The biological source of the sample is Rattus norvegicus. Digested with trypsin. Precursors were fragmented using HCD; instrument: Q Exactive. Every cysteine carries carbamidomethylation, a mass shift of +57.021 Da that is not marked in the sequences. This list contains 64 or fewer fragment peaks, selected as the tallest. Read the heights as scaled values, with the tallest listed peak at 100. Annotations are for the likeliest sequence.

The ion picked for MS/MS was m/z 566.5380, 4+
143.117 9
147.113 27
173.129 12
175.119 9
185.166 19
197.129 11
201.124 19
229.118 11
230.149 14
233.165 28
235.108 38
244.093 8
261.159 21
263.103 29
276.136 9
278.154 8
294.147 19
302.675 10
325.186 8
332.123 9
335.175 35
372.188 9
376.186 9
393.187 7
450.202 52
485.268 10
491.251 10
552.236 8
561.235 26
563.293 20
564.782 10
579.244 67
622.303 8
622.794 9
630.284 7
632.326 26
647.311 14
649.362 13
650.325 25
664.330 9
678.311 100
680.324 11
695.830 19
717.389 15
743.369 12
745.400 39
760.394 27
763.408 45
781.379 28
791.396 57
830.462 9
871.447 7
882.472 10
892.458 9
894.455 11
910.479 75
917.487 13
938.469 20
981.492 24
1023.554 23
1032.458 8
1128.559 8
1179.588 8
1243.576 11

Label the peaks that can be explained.
147.11 is y1, 294.15 is y2, 552.24 is y4, 680.32 is y5, 781.38 is y6, 894.46 is y7, 981.49 is y8, 491.25 is y8++, 1128.56 is y9, 564.78 is y9++, 1243.58 is y10, 622.30 is y10++, 695.83 is y11++, 485.27 is b4, 760.39 is b6, 230.15 is y2-CH4SO, 276.14 is y2-H2O, 830.46 is y7-CH4SO, 917.49 is y8-CH4SO, 1179.59 is y10-CH4SO, 743.37 is b6-NH3, 372.19 is b6-NH3++

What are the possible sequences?
IKENFQIFDFSLTKEEM(ox)K (0.99)

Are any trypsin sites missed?
Cleavage was missed after K2 and K14, for a total of 2.

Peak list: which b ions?
b4 and b6.